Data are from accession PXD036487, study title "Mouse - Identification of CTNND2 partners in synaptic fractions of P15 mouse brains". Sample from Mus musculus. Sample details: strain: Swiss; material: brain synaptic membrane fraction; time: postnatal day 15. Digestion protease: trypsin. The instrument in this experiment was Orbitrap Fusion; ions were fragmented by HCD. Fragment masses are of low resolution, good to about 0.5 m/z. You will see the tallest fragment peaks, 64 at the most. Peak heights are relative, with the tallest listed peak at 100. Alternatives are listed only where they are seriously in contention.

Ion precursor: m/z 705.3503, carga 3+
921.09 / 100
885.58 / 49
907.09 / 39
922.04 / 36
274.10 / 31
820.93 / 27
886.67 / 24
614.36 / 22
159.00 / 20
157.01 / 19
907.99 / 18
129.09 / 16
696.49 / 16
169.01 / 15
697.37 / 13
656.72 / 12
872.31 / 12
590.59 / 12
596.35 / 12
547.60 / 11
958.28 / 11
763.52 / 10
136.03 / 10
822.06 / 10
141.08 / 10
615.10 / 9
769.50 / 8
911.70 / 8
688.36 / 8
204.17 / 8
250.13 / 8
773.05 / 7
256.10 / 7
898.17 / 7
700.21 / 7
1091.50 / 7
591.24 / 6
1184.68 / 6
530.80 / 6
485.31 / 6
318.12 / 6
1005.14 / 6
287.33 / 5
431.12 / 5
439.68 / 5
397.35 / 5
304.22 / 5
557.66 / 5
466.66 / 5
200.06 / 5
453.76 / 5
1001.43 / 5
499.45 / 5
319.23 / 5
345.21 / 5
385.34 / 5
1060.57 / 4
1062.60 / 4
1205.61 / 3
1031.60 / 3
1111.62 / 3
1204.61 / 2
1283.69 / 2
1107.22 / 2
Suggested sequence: FRPLAALYAGHRGDDEAPAS (confident)
PTMs: none; Chemical formula: C93H140N28O29; Mass error: -2.4 ppm; Cleavages seen: 9 of 19; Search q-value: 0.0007; Protein: Cadherin-22 (Cdh22, Q9WTP5); Observed mass: 2113.029 Da; Order not fixed by the main ion series: F1-R2, P3-L7, Y8-A9, H11-D14, P18-A19
Peak labels: {"Imm-Y": 136.03, "y2-H2O": 159.00, "y3-H2O": 256.10, "y3": 274.10, "b2": 304.22, "y4": 345.21, "b7^2": 385.34, "b10^2": 530.80, "b11-H2O^2 or b16^3": 590.59, "b17^3": 614.36, "b14^2": 763.52, "b7": 769.50, "b15^2": 820.93, "b16^2": 885.58, "b17^2": 921.09, "b19^2": 1005.14, "b10": 1060.57, "y11": 1111.62}